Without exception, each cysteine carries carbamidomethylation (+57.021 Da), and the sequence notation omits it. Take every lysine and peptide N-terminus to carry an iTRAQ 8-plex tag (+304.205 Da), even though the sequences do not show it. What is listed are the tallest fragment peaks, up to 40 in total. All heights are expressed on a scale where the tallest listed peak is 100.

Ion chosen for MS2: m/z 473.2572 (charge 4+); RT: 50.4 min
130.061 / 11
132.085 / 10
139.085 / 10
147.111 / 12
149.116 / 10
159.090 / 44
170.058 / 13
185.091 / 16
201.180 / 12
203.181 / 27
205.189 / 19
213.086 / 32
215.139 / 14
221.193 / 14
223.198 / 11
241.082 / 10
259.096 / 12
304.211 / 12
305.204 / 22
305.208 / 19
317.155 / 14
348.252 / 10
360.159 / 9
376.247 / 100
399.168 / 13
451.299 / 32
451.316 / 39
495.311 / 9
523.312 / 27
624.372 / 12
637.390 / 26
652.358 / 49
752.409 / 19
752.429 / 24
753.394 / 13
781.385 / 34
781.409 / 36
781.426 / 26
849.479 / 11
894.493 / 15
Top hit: AFEELFPDWK, 99%
Formula: C77[13C]14H132N18[15N]2O23; Calculated monoisotopic mass: 1889.0185 Da; Cleavages seen: 9 of 9; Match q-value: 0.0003; Protein match: Electron transfer flavoprotein-ubiquinone oxidoreductase (ETFDH, U5Q9M7); Residues: 123-132; Protein's organism: Felis catus; Residues the ladder does not order: none
Peak labels: Imm-W 159.090; int(PD-CO) 185.091; int(PD) 213.086; a1 348.252; b1 376.247; int(PDW) 399.168; y1 451.316; b2 523.312; a3 624.372; y2 637.390; b3 652.358; y3 752.429; b4 781.409; y4 849.479; b5 894.493

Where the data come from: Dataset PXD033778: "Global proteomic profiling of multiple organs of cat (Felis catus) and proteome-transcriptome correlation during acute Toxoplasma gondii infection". The sample is from Felis catus. Experimental condition: time: 7 days post-infection. For digestion, trypsin was used. Instrument used: TripleTOF 5600.